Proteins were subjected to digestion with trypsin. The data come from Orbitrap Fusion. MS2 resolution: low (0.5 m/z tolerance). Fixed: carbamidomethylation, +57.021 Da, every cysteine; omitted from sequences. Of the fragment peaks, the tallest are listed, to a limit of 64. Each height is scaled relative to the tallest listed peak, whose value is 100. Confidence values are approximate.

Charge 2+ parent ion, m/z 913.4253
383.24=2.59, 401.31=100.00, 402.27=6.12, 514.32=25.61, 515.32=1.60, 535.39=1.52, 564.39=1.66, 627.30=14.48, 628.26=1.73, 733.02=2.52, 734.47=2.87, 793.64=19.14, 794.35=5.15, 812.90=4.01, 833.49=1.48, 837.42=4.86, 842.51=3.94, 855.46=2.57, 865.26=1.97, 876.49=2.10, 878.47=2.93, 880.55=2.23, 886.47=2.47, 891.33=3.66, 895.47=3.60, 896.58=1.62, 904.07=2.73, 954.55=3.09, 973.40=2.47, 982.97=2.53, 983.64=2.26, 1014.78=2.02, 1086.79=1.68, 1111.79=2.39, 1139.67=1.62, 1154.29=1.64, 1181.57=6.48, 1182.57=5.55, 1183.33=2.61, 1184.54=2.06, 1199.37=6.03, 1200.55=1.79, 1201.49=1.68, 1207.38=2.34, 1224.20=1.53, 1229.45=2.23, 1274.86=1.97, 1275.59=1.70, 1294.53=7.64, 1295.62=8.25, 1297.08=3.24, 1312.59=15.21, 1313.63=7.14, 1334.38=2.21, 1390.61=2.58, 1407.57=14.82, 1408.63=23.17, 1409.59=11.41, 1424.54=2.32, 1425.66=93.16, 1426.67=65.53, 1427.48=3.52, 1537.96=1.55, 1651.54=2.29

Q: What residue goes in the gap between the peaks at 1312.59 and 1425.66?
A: The match is leucine or isoleucine (L/I): gap 113.07, residue mass 113.08.

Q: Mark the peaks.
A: 401.31 is y3; 1425.66 is b11; 1426.67 is b11 isotope; 514.32 is y4; 1408.63 is b11-NH3; 1312.59 is b10; 1407.57 is b11-H2O; 627.30 is y5; 1409.59 is b11-NH3 isotope; 1295.62 is b10-NH3; 1294.53 is b10-H2O; 1313.63 is b10 isotope; 1181.57 is b9-H2O; 402.27 is y3 isotope; 1199.37 is b9; 837.42 is y7-NH3; 383.24 is y3-H2O; 983.64 is y8; 1200.55 is b9 isotope; 628.26 is y5 isotope; 515.32 is y4 isotope

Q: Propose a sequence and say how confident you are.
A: ECFDYQENILIPER [99%]

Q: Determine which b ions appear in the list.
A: b9, b10 and b11.